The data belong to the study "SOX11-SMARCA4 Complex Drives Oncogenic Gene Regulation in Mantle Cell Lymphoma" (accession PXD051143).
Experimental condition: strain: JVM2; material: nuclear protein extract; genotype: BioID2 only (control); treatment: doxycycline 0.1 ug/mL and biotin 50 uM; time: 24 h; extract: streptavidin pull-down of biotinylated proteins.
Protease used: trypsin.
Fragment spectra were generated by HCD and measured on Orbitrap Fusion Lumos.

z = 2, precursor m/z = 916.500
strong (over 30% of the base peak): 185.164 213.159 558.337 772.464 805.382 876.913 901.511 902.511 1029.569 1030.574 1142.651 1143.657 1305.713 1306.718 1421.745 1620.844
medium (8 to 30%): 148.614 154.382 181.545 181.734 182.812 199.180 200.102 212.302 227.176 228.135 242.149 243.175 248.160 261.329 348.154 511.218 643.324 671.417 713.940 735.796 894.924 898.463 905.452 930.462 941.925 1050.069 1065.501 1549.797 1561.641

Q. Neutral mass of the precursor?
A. By the relation M = (m/z − 1.00728) × 2, M is 1830.985 Da.

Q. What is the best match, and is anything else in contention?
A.
1. LVAQDYLQETLGQVVR [firm, 99%]

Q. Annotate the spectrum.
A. {"a2": 185.16, "b2": 213.16, "y5": 558.34, "y6": 671.42, "y7": 772.46, "y8": 901.51, "y9": 1029.57, "y10": 1142.65, "y11": 1305.71}

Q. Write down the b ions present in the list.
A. b2.

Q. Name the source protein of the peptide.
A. RAS protein activator like-3 (RASAL3, Q86YV0), residues 515 to 530.